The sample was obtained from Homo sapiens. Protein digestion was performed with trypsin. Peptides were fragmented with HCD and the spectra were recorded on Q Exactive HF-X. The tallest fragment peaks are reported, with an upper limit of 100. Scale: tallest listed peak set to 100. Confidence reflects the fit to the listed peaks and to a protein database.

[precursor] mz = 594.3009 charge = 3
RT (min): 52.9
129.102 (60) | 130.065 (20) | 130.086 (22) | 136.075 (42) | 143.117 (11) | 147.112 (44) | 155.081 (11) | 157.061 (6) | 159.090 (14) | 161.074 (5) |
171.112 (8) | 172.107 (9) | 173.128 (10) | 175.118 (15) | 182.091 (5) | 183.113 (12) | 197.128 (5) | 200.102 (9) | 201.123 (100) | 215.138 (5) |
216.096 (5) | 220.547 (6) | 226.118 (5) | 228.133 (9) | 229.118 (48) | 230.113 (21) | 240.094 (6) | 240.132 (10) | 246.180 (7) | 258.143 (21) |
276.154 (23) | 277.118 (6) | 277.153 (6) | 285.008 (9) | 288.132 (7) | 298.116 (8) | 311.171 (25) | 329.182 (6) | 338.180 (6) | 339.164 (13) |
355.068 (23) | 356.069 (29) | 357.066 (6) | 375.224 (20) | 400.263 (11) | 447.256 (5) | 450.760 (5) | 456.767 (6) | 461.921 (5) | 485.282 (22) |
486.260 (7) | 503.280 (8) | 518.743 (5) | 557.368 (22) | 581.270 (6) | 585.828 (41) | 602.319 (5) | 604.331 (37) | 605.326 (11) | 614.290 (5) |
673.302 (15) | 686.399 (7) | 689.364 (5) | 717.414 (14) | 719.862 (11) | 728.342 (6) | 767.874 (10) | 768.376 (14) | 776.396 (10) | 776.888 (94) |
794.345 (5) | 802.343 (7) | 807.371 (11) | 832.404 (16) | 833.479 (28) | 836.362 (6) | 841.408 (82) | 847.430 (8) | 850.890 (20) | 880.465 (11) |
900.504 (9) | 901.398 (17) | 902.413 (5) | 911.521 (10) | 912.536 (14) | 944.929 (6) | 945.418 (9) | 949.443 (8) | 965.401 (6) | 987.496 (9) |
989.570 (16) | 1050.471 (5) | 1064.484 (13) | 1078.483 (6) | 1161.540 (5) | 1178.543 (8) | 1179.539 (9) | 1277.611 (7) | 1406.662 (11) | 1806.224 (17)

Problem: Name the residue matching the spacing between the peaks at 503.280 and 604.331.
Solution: The match is threonine (T): gap 101.051, residue mass 101.048.

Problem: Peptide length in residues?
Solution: The peptide has 14 residues.

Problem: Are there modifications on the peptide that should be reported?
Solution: No.

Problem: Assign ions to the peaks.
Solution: 147.112 is y1 +K; 276.154 is y2 +E; 375.224 is y3 +V; 503.280 is y4 +Q; 604.331 is y5 +T; 717.414 is y6 +L; 880.465 is y7 +Y; 719.862 is y11 2+; 776.888 is y12 2+ +N; 841.408 is y13 2+ +E; 229.118 is b2 +VE; 1064.484 is b8; 1406.662 is b11 +LTQ; 129.102 is y1-H2O; 130.086 is y1-NH3; 258.143 is y2-H2O; 486.260 is y4-NH3; 767.874 is y12-H2O 2+; 832.404 is y13-H2O 2+; 768.376 is b6-H2O; 201.123 is a2; 197.128 is int(LT-H2O); 215.138 is int(LT); 216.096 is int(NT); 228.133 is int(QV); 230.113 is int(TQ); 277.153 is int(YL); 311.171 is int(TQV-H2O); 329.182 is int(TQV); 136.075 is immonium Y; 159.090 is immonium W

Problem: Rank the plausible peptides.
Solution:
#1 VENTRWDYLTQVEK [99%]

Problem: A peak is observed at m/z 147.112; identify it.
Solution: The annotation at m/z 147.112 is y1, which stands for the last residue (K), charge 1+.

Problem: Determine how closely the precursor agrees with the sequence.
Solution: Taking 594.3003 as the calculated m/z, the error equals +1.0 ppm.

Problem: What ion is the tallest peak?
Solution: Ion a2 is the peak at m/z 201.123: the first 2 residues (VE), charge 1+, minus CO.

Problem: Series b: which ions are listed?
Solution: b2, b8 and b11.